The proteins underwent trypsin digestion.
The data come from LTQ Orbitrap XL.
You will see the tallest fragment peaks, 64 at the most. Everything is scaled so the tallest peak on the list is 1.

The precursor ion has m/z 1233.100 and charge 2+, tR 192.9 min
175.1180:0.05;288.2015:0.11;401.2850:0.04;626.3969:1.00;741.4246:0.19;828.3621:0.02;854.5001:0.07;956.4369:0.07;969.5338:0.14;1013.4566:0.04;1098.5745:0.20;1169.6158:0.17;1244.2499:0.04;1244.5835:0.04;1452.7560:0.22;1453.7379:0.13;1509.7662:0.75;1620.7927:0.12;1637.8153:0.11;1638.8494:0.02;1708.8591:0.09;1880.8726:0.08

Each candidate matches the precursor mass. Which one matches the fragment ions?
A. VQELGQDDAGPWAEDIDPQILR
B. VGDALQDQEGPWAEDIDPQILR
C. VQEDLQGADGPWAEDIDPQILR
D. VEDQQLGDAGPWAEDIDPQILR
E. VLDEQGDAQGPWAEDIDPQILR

Pick E, VLDEQGDAQGPWAEDIDPQILR. Looking at matched b and y ions, we get 13 for A, 13 for B, 13 for C, 13 for D and 16 for E.

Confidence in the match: 0.99
Peak labels: y1 = 175.1180, y2 = 288.2015, y3 = 401.2850, y5 = 626.3969, y6 = 741.4246, y7 = 854.5001, y8 = 969.5338, y9 = 1098.5745, y10 = 1169.6158, y12 = 1452.7560, y13 = 1509.7662, y14 = 1637.8153, y15 = 1708.8591, b8 = 828.3621, b9 = 956.4369, b10 = 1013.4566, y14-NH3 = 1620.7927